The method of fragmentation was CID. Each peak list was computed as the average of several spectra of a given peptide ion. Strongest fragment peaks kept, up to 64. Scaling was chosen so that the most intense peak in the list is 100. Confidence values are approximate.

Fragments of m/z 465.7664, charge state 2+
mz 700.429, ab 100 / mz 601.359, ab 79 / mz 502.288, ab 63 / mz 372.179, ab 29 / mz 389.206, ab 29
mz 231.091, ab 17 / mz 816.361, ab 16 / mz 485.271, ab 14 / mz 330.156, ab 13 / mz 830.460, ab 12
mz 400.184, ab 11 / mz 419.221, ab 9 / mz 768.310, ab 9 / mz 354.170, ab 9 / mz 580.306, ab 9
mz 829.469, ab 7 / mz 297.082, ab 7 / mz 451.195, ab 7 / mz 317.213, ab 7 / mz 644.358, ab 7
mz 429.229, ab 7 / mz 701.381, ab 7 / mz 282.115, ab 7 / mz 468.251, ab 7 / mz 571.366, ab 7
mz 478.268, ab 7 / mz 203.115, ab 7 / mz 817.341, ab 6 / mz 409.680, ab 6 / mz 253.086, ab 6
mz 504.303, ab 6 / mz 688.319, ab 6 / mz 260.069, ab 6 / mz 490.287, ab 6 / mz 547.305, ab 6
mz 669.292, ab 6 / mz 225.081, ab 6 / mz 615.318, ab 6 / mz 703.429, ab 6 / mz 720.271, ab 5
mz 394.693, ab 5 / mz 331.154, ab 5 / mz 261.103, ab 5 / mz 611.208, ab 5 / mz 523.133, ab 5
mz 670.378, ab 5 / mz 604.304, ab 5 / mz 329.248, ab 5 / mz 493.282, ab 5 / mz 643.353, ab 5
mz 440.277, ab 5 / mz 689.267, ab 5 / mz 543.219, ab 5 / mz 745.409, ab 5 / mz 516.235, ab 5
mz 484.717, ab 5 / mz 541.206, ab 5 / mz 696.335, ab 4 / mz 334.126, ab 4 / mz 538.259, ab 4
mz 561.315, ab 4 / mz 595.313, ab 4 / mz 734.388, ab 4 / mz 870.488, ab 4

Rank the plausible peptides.
TEVVIQNK
Estimated probability: 0.99

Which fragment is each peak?
231.09 -> b2, 330.16 -> b3, 331.15 -> b3 M+1, 372.18 -> y3-NH3, 389.21 -> y3, 429.23 -> b4, 440.28 -> internal VVIQ, 485.27 -> y4-NH3, 502.29 -> y4, 601.36 -> y5, 670.38 -> b6, 700.43 -> y6, 829.47 -> y7

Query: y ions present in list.
y3, y4, y5, y6 and y7.

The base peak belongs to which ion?
Ion y6 is the peak at m/z 700.429: the last 6 residues (VVIQNK), charge 1+.